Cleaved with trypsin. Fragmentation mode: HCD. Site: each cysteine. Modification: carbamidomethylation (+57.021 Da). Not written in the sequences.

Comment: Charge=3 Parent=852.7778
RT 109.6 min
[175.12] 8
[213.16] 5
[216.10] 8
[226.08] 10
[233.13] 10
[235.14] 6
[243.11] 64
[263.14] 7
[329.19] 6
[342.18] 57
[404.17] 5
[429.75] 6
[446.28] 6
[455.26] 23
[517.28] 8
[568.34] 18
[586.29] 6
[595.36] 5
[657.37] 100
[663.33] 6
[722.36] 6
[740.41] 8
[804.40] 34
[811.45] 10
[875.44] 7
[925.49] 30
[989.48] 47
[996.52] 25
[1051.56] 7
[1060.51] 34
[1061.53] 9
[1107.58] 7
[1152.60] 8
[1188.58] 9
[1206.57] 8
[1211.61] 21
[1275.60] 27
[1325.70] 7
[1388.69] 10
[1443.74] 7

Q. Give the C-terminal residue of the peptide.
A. Arginine (R)

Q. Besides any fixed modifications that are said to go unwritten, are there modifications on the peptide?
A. Affirmative: oxidation on M18.

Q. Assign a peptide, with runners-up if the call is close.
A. NQVLLQANTSVLSQANAM(ox)PNSALR (prob. 0.99)

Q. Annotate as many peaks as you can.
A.
175.12	y1
213.16	VL internal
216.10	NT internal
226.08	b2-NH3
243.11	b2
329.19	y6^2
342.18	b3
446.28	y4
455.26	b4
568.34	b5
657.37	y6
804.40	y7
875.44	y8
925.49	y9-CH4SO
989.48	y9
996.52	y10-CH4SO
1051.56	b10-H2O
1060.51	y10
1188.58	y11
1211.61	y12-CH4SO
1275.60	y12
1388.69	y13